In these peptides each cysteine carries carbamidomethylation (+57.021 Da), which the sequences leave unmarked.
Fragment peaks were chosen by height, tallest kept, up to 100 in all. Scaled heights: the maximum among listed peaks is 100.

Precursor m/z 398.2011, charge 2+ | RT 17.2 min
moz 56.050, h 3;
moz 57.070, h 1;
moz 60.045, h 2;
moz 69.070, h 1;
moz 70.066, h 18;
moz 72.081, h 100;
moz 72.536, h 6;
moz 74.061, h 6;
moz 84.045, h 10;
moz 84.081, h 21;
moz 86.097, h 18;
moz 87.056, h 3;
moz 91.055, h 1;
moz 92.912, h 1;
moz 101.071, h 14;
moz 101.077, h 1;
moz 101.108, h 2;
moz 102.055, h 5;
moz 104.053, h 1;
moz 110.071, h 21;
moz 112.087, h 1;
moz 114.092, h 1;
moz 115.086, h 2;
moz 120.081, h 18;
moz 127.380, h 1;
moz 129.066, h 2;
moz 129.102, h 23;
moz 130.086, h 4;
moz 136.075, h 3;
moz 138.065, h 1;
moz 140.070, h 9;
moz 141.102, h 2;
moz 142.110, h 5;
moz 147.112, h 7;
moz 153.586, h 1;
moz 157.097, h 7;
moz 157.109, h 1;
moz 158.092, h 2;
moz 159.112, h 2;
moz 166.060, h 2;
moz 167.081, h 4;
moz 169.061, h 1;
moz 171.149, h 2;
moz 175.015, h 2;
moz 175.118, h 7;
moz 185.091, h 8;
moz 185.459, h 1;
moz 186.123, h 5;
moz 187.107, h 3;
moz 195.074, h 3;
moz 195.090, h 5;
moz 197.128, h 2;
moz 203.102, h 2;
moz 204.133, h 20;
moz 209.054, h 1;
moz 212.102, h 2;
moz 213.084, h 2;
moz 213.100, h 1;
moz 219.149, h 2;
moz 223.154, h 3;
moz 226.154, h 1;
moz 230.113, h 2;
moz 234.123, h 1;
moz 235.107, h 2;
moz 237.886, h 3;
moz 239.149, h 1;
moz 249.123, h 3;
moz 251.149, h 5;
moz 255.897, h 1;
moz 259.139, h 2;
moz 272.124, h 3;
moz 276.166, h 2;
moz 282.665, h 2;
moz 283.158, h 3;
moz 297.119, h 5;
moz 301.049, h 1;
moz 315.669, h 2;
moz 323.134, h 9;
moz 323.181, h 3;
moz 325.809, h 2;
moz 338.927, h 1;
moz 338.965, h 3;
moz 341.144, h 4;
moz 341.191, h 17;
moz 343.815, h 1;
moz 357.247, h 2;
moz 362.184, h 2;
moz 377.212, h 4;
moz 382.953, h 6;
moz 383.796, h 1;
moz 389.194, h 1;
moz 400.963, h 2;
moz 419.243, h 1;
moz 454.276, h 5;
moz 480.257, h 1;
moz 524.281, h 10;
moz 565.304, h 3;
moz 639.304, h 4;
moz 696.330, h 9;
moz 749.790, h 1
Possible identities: {"VGDFTTR": "almost certain, 99%"}
Mods: none | Elemental formula: C34H54N10O12 | Error: -5.8 ppm | Share of listed intensity explained: 37% | Cleavages seen: 6 of 6 | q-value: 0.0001 | Species: Nitrospira moscoviensis
Annotated peaks: 72.08 is imm. V | 129.10 is a2 | 120.08 is imm. F | 524.28 is y4 | 696.33 is y6 | 157.10 is b2 | 175.12 is y1 | 74.06 is imm. T | 377.21 is y3 | 639.30 is y5 | 272.12 is b3 | 259.14 is y2-NH3 | 276.17 is y2 | 158.09 is y1-NH3 | 112.09 is imm. R-NH3 | 157.11 is y1-H2O | 389.19 is parent-H2O++

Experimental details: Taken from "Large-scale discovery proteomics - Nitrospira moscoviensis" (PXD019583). Organism of origin: Nitrospira moscoviensis. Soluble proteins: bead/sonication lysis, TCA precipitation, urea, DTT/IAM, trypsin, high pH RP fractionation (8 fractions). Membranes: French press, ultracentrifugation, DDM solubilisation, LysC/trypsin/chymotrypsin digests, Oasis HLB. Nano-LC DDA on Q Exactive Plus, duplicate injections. Protease used: trypsin.